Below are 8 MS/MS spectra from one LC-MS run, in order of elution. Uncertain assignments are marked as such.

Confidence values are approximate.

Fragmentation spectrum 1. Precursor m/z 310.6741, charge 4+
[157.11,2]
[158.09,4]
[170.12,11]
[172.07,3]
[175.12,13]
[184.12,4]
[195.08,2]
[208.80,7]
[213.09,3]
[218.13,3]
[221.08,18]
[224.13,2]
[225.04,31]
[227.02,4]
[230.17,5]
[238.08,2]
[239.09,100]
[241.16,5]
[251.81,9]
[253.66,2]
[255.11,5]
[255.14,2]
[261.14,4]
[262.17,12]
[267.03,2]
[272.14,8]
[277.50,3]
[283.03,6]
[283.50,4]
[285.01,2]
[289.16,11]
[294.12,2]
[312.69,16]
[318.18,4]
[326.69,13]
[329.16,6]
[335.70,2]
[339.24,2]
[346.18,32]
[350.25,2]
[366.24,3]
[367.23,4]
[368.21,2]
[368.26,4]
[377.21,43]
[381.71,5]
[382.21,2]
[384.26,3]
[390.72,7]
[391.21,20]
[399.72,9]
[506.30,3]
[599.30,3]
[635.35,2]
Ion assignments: 175.12: y(1) +R, 289.16: y(2) +N, 346.18: y(3) +G, 367.23: b(1) +[+229.1629]-H, 184.12: b(1)^2, 262.17: b(2)^2 +R, 326.69: b(3)^2 +E, 218.13: b(3)^3, 391.21: b(4)^2 +E, 261.14: b(4)^3, 157.11: y(1)-H2O, 158.09: y(1)-NH3, 272.14: y(2)-NH3, 329.16: y(3)-NH3, 506.30: b(2)-NH3, 253.66: b(2)-NH3^2, 635.35: b(3)-NH3, 318.18: b(3)-NH3^2, 382.21: b(4)-H2O^2, 339.24: a(1), 230.17: whole tag
Candidate peptides: {"[+229.1629]-HREEIGNR": 0.99}

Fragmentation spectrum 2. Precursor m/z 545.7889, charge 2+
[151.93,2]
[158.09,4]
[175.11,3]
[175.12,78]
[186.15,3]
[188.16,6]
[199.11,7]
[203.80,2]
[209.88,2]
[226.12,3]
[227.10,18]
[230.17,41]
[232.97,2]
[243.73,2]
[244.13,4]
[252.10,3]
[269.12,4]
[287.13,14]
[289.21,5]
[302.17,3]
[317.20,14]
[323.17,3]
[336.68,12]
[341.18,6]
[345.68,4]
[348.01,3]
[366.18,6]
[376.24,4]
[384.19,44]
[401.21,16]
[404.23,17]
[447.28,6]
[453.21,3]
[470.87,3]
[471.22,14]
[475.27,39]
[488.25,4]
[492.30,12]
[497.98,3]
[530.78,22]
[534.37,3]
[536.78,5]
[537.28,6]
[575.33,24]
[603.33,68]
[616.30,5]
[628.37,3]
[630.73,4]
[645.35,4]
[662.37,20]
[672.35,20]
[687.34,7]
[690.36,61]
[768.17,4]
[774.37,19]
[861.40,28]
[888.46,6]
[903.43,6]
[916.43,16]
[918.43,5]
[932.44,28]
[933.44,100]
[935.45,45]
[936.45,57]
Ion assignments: 175.12: y(1) +R, 401.21: y(3) +PE, 488.25: y(4) +S, 616.30: y(5) +Q, 687.34: y(6) +A, 774.37: y(7) +S, 317.20: b(1) +[+229.1629]-S, 404.23: b(2) +S, 475.27: b(3) +A, 603.33: b(4) +Q, 690.36: b(5) +S, 158.09: y(1)-NH3, 287.13: y(2)-NH3, 384.19: y(3)-NH3, 471.22: y(4)-NH3, 672.35: b(5)-H2O, 289.21: a(1), 376.24: a(2), 447.28: a(3), 575.33: a(4), 662.37: a(5), 536.78: parent-H2O^2, 199.11: internal-PE-CO, 227.10: internal-PE, 230.17: whole tag, 537.28: parent-H2O^2 13C
Candidate peptides: {"[+229.1629]-SSAQSPER": 0.99}

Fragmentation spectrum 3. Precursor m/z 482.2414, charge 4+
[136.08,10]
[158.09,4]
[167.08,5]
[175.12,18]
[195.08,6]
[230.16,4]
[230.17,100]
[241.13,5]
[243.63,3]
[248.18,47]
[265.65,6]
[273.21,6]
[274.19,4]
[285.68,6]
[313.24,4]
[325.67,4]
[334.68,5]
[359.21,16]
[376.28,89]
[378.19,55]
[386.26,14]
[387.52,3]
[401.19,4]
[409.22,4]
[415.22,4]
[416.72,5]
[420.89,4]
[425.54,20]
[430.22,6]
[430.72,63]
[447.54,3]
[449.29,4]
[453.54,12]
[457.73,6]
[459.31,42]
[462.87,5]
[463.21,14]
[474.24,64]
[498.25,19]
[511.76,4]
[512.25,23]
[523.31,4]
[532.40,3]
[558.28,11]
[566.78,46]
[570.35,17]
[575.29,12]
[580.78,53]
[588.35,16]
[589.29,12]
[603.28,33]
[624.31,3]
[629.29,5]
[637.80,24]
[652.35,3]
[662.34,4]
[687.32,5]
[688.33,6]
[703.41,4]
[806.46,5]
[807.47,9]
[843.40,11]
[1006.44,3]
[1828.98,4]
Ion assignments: 376.28: y(1) +K[+229.1629], 523.31: y(2) +M[+15.9949], 652.35: y(3) +E, 662.34: y(8)^2, 359.21: b(1) +[+229.1629]-E, 474.24: b(2) +D, 603.28: b(3) +E, 430.72: b(5)^2 +TR, 512.25: b(6)^2 +Y, 580.78: b(7)^2 +H, 387.52: b(7)^3, 637.80: b(8)^2 +N, 425.54: b(8)^3, 459.31: y(2)-CH4SO, 588.35: y(3)-CH4SO, 843.40: b(5)-NH3, 629.29: b(8)-NH3^2, 575.29: a(3), 558.28: internal-TRYH, 136.08: immonium Y, 230.17: whole tag
Candidate peptides: {"[+229.1629]-EDETRYHNEM[+15.9949]K[+229.1629]": 0.99}

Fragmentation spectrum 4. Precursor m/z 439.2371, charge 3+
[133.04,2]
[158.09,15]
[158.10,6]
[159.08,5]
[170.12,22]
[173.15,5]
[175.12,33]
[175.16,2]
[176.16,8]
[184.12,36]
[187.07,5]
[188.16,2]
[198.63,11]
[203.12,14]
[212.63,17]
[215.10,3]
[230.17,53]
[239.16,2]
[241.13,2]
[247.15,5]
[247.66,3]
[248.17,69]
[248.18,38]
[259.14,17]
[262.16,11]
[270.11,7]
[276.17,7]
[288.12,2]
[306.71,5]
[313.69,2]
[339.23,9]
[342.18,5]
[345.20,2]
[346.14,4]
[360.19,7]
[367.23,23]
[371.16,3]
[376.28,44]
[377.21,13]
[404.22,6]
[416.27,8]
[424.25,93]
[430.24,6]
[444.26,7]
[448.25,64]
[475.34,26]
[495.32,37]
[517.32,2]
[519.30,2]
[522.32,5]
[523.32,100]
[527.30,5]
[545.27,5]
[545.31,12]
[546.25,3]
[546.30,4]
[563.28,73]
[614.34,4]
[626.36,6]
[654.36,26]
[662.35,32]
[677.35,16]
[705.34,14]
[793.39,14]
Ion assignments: 175.12: y(1) +R, 276.17: y(2) +T, 377.21: y(3) +T, 448.25: y(4) +A, 563.28: y(5) +D, 662.35: y(6) +V, 793.39: y(7) +M, 367.23: b(1) +[+229.1629]-H, 184.12: b(1)^2, 424.25: b(2) +G, 212.63: b(2)^2, 523.32: b(3) +V, 262.16: b(3)^2, 654.36: b(4) +M, 158.09: y(1)-NH3, 259.14: y(2)-NH3, 360.19: y(3)-NH3, 430.24: y(4)-H2O, 545.27: y(5)-H2O, 546.25: y(5)-NH3, 339.23: a(1), 495.32: a(3), 626.36: a(4), 159.08: internal-DA-CO, 187.07: internal-DA, 215.10: internal-VD, 270.11: internal-DAT-H2O, 288.12: internal-DAT, 346.14: internal-MVD, 230.17: whole tag
Candidate peptides: {"[+229.1629]-HGVMVDATTR": 0.99}

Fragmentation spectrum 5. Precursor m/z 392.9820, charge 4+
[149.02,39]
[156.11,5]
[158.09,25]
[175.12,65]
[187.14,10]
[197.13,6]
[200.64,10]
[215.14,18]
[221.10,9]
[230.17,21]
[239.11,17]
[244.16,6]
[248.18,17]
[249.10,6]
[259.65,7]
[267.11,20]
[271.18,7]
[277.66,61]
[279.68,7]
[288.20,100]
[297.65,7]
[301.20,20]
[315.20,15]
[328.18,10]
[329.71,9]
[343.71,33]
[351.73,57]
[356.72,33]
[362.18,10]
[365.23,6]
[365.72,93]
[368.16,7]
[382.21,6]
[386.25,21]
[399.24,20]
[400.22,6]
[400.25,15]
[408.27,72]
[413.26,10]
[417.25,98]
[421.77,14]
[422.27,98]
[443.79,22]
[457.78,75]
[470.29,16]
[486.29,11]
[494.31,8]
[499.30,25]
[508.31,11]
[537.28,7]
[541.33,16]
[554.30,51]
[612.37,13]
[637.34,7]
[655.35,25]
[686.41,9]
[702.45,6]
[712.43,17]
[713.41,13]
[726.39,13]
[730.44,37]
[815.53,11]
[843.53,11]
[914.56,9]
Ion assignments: 175.12: y(1) +R, 288.20: y(2) +L, 417.25: y(3) +E, 554.30: y(4) +H, 277.66: y(4)^2, 655.35: y(5) +T, 328.18: y(5)^2, 726.39: y(6) +A, 244.16: b(2)^2 +[+229.1629]-RT, 279.68: b(3)^2 +A, 315.20: b(4)^2 +A, 730.44: b(5) +T, 365.72: b(5)^2, 843.53: b(6) +L, 422.27: b(6)^2, 914.56: b(7) +A, 457.78: b(7)^2, 508.31: b(8)^2 +T, 158.09: y(1)-NH3, 271.18: y(2)-NH3, 399.24: y(3)-H2O, 400.22: y(3)-NH3, 537.28: y(4)-NH3, 637.34: y(5)-H2O, 470.29: b(2)-NH3, 541.33: b(3)-NH3, 612.37: b(4)-NH3, 712.43: b(5)-H2O, 713.41: b(5)-NH3, 356.72: b(5)-H2O^2, 413.26: b(6)-H2O^2, 499.30: b(8)-H2O^2, 702.45: a(5), 815.53: a(6), 187.14: internal-TL-CO, 197.13: internal-TL-H2O, 215.14: internal-TL, 221.10: internal-TH-H2O, 239.11: internal-TH, 249.10: internal-HE-H2O, 267.11: internal-HE, 368.16: internal-THE, 230.17: whole tag
Candidate peptides: {"[+229.1629]-RTAATLATHELR": 0.99}

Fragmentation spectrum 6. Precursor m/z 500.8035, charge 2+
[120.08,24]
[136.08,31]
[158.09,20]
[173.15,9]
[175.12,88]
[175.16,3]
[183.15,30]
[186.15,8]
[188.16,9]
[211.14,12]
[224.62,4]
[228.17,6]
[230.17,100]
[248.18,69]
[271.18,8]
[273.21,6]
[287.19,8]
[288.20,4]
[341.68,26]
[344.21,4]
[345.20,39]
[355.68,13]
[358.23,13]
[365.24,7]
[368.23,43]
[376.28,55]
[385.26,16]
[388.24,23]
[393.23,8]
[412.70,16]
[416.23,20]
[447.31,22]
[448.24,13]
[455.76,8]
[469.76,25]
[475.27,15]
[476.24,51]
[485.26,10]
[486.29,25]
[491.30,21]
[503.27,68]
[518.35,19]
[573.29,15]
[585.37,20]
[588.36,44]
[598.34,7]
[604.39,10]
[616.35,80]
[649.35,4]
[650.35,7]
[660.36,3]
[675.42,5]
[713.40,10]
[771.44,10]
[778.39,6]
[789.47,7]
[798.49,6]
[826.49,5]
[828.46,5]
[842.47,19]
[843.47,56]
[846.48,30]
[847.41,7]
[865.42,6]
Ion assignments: 175.12: y(1) +R, 288.20: y(2) +I, 385.26: y(3) +P, 585.37: y(5) +SI, 287.19: b(1) +[+229.1629]-G, 416.23: b(2) +E, 503.27: b(3) +S, 616.35: b(4) +I, 713.40: b(5) +P, 826.49: b(6) +I, 158.09: y(1)-NH3, 271.18: y(2)-NH3, 368.23: y(3)-NH3, 485.26: b(3)-H2O, 598.34: b(4)-H2O, 388.24: a(2), 475.27: a(3), 588.36: a(4), 798.49: a(6), 230.17: whole tag
Candidate peptides: {"[+229.1629]-GESIPIR": 0.99}

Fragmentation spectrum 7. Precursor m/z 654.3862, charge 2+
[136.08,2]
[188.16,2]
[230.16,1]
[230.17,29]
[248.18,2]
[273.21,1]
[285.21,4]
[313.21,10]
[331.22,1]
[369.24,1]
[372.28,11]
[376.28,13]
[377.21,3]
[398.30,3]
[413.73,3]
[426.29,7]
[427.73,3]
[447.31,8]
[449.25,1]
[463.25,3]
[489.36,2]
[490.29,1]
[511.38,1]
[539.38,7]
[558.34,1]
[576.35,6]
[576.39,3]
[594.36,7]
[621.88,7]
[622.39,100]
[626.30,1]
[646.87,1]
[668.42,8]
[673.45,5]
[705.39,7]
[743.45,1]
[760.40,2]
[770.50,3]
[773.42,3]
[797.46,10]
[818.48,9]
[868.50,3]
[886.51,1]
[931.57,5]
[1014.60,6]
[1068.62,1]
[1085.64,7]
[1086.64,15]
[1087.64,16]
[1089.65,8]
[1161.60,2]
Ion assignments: 376.28: y(1) +K[+229.1629], 447.31: y(2) +A, 576.35: y(3) +E, 705.39: y(4) +E, 818.48: y(5) +I, 931.57: y(6) +I, 377.21: b(1) +[+229.1629]-M[+15.9949], 490.29: b(2) +I, 558.34: y(3)-H2O, 426.29: b(2)-CH4SO, 539.38: b(3)-CH4SO, 668.42: b(4)-CH4SO, 797.46: b(5)-CH4SO, 868.50: b(6)-CH4SO, 622.39: parent-CH4SO^2, 230.17: whole tag
Candidate peptides: {"[+229.1629]-M[+15.9949]IIEEAK[+229.1629]": 0.50, "[+229.1629]-M[+15.9949]LLEEAK[+229.1629]": 0.50}

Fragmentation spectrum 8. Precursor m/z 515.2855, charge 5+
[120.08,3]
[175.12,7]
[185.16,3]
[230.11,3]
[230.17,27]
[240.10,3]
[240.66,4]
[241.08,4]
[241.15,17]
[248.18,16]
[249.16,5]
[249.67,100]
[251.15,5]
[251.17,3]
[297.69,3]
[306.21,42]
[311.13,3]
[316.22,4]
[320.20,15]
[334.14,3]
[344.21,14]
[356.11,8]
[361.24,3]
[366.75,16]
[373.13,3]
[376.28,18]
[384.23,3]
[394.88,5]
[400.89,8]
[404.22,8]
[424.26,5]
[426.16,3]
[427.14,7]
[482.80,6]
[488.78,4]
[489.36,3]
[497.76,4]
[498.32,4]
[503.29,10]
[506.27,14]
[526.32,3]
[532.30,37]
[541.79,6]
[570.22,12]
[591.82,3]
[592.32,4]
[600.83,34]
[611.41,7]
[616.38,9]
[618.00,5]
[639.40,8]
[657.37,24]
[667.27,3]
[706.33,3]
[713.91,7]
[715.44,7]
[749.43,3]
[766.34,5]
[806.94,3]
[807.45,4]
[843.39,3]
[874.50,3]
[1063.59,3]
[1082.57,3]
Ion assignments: 376.28: y(1) +K[+229.1629], 366.75: y(4)^2 +SLR, 424.26: y(5)^2 +D, 488.78: y(6)^2 +E, 1063.59: y(7) +S, 532.30: y(7)^2, 600.83: y(8)^2 +H, 400.89: y(8)^3, 657.37: y(9)^2 +L, 713.91: y(10)^2 +I, 749.43: y(11)^2 +A, 806.94: y(12)^2 +D, 344.21: b(1) +[+229.1629]-N, 591.82: y(8)-H2O^2, 592.32: y(8)-NH3^2, 526.32: b(3)-CH4SO, 639.40: b(4)-CH4SO, 1082.57: b(8)-CH4SO, 316.22: a(1), 373.13: internal-QED, 230.17: whole tag, 807.45: y(12)^2 13C
Candidate peptides: {"[+229.1629]-NM[+15.9949]VLQEDAILHSEDSLRK[+229.1629]": 0.90}

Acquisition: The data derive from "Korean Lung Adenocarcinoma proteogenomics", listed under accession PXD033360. The material is from Homo sapiens. Enzyme used for proteolysis: trypsin. Instrument and fragmentation method: Q Exactive, HCD.